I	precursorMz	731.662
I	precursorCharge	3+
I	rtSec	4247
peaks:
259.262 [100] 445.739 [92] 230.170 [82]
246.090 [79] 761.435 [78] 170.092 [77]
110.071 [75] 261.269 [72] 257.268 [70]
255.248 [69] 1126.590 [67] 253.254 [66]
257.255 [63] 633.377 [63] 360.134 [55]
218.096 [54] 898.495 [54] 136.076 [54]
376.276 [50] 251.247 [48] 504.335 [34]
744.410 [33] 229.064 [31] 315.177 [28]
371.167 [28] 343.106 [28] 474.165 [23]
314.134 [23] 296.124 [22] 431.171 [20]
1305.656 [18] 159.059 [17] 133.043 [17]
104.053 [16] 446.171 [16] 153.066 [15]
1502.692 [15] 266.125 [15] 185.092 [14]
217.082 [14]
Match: NMNAYPSEC[+57.0215]PMHQEQK[+229.1629]
Match probability: 0.99
Modifications: carbamidomethylation on C9 and a TMT 6/10/11-plex tag on K16 | Chemical formula: C88[13C]4H142N25[15N]O30S3 | Calculated monoisotopic mass: 2191.9652 Da | Matched intensity: 57% | Protein: Holocytochrome c-type synthase (MGAL_10B008283, A0A8B6BJJ8) | Organism: Mytilus galloprovincialis | Neutral mass: 2191.964 Da
Assignments:
376.276: y1
504.335: y2
633.377: y3
761.435: y4
898.495: y5
1126.590: y7
1502.692: y10
246.090: b2
360.134: b3
431.171: b4
744.410: y4-17
229.064: b2-17
343.106: b3-17
218.096: a2
185.092: int(PS)
217.082: int(SE)
266.125: int(HQ)
296.124: int(PSE-18)
314.134: int(PSE)
474.165: int(PSEC[+57.0215])
104.053: M immonium
110.071: H immonium
133.043: C(cam) immonium
136.076: Y immonium
230.170: cleaved tag

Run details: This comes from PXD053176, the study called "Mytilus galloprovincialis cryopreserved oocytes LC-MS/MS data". Organism of origin: Mytilus galloprovincialis. The sample: material: oocytes; multiplexed conditions: seawater control, DMSO 1.5 M, ethylene glycol 1.5 M, each cryoprotectant with flash freezing or monitored slow freezing; fraction: 1. Protease used: trypsin. What were the spectra measured on? LTQ Orbitrap Elite.